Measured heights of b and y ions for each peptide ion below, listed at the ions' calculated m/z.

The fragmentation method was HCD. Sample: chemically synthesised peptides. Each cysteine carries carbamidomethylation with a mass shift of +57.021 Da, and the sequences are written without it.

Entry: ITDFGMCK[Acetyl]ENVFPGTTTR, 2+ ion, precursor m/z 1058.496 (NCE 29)
(175.119 3) [y1+]
(215.139 3) [b2+]
(276.167 1) [y2+]
(330.166 8) [b3+]
(377.214 7) [y3+]
(478.262 1) [y4+]
(534.256 1) [b5+]
(535.283 6) [y5+]
(632.336 100) [y6+]
(665.296 3) [b6+]
(779.405 46) [y7+]
(878.473 6) [y8+]
(992.516 15) [y9+]
(1121.559 16) [y10+]
(1124.475 3) [b9+]
(1238.518 1) [b10+]
(1291.664 10) [y11+]
(1337.586 4) [b11+]
(1451.695 11) [y12+]
(1582.735 3) [y13+]
(1639.757 6) [y14+]

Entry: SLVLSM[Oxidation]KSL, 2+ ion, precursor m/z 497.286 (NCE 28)
(132.102 6) [y1+]
(201.123 100) [b2+]
(219.134 4) [y2+]
(300.192 50) [b3+]
(347.229 11) [y3+]
(347.694 4) [y6++]
(388.223 11) [b7++]
(397.228 19) [y7++]
(413.276 5) [b4+]
(431.739 2) [b8++]
(453.770 2) [y8++]
(494.264 9) [y4+]
(581.296 65) [y5+]
(694.380 74) [y6+]
(775.438 5) [b7+]
(793.449 56) [y7+]
(862.470 6) [b8+]

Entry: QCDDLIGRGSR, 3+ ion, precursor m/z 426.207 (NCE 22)
(175.119 1) [y1+]
(238.140 1) [y4++]
(266.651 45) [y5++]
(289.096 2) [b2+]
(319.172 2) [y3+]
(323.193 35) [y6++]
(379.735 33) [y7++]
(437.249 35) [y8++]
(494.762 100) [y9++]
(574.777 14) [y10++]

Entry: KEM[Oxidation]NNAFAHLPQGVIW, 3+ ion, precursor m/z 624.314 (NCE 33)
(205.097 100) [y1+]
(318.181 38) [y2+]
(530.237 17) [b9++]
(586.779 17) [b10++]
(635.306 3) [b11++]
(699.335 9) [b12++]
(727.846 38) [b13++]
(777.380 33) [b14++]
(833.922 7) [b15++]
(922.409 3) [b8+]
(1059.468 3) [b9+]
(1172.552 14) [b10+]